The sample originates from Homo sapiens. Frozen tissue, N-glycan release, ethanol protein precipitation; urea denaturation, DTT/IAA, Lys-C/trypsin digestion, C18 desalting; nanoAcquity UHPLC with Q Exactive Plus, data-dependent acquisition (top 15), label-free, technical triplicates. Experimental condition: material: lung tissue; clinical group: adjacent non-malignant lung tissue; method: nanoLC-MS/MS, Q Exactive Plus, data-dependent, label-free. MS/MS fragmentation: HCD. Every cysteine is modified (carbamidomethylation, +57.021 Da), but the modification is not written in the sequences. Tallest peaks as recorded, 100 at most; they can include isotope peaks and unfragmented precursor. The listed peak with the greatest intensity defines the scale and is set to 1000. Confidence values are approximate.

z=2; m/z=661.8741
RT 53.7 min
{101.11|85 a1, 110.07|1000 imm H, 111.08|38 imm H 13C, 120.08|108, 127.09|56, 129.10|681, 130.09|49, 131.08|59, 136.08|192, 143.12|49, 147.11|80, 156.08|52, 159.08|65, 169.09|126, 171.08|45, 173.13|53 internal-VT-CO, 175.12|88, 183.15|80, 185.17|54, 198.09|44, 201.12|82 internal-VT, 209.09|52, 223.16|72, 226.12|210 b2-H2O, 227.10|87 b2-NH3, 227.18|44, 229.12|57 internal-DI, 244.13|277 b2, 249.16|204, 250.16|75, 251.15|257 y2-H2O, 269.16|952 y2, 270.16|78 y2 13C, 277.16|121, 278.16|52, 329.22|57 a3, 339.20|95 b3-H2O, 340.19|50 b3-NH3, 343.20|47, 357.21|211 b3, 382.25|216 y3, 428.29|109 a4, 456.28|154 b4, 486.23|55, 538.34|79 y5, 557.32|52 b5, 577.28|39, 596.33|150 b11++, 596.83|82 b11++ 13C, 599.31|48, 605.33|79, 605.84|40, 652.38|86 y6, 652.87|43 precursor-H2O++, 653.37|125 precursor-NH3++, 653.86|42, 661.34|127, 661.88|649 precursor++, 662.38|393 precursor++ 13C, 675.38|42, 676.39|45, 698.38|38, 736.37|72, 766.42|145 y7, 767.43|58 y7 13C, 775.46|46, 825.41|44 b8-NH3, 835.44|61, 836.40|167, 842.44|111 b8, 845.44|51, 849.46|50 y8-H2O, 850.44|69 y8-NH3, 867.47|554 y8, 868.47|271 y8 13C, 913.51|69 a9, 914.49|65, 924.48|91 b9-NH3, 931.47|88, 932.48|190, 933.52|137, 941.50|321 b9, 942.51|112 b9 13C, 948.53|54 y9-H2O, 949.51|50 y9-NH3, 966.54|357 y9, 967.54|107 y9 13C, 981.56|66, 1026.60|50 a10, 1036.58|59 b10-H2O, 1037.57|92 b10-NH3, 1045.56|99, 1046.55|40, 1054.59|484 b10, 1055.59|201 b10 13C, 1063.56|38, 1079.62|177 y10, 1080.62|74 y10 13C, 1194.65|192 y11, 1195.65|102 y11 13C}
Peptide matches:
1. KDIVTNNGVIHL (confident)
Precursor mass error: -1.3 ppm
Explained intensity: 70%
Source protein: Periostin (POSTN, Q15063)
Residues: 349-360
Species: Homo sapiens